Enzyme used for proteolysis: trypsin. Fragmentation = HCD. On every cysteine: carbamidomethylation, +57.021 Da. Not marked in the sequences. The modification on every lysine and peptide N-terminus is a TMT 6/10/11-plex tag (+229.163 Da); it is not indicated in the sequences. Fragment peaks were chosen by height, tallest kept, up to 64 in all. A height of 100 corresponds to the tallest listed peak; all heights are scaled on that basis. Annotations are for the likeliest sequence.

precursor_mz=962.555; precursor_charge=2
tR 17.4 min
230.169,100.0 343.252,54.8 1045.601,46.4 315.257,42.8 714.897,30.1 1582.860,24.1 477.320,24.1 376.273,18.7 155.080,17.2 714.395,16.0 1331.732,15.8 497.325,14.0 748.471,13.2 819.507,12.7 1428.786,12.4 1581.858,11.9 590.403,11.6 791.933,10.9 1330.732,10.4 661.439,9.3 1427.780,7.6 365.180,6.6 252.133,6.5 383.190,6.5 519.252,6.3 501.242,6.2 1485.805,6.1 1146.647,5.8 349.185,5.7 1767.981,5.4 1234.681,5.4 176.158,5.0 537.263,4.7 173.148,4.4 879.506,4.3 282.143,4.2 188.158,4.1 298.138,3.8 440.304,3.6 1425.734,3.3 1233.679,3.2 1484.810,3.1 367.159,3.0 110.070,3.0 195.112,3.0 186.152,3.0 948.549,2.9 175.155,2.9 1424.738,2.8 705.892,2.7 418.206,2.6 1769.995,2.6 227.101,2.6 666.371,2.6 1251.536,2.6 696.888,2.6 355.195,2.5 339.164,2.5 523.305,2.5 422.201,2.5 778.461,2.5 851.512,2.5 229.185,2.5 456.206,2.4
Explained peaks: 230.169: tag ion, 343.252: b1, 1045.601: y8, 315.257: a1, 477.320: y2, 376.273: y1, 155.080: int. PG, 714.395: y12++, 1331.732: y11 isotope, 497.325: b3, 748.471: y5, 819.507: y6, 1428.786: y12 isotope, 1581.858: y14, 590.403: y3, 1330.732: y11, 661.439: y4, 1427.780: y12, 252.133: int. PGP, 383.190: int. PPST, 1146.647: y9, 349.185: int. PGPP, 537.263: int. PGPPST, 879.506: b7, 282.143: int. PPS, 298.138: int. PEA, 440.304: b2, 1233.679: y10, 1484.810: y13, 195.112: int. PP, 948.549: y7, 227.101: int. PE, 339.164: int. GPPS, 523.305: y8++, 778.461: b6, 851.512: a7, 456.206: int. PEASA
Shortlist:
  LPGPPSTPEASAITK, very high, 99%
Chemical formula: C81[13C]8H148N18[15N]2O26 | Theoretical neutral mass: 1923.1083 Da | Bonds covered: 14 of 14 | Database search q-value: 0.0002 | Order not fixed by the main ion series: none